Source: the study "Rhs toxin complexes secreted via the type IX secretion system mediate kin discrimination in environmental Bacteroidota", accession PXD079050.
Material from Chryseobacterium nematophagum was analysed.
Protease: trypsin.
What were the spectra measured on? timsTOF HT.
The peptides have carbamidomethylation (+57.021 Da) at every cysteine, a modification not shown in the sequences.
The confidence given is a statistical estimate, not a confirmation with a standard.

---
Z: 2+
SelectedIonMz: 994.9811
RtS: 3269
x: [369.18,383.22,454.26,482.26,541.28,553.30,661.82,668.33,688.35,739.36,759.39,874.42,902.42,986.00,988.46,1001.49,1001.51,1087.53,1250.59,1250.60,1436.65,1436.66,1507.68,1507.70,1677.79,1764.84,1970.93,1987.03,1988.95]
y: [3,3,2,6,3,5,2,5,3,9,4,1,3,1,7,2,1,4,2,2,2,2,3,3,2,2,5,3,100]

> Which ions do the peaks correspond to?
- 1988.95: p
- 739.36: b8
- 988.46: y9
- 482.26: b5
- 668.33: b7
- 553.30: b6
- 759.39: y7
- 1087.53: y10
- 902.42: b9
- 369.18: b4
- 383.22: y3
- 1507.70: y14
- 688.35: y6
- 541.28: y5
- 1250.59: y11
- 1436.66: y13
- 1677.79: b17
- 1764.84: y17
- 1001.49: b10
- 454.26: a5
- 874.42: y8

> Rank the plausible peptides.
(-17.03)-QLSGLADAYVNDAFGTAHR [0.99]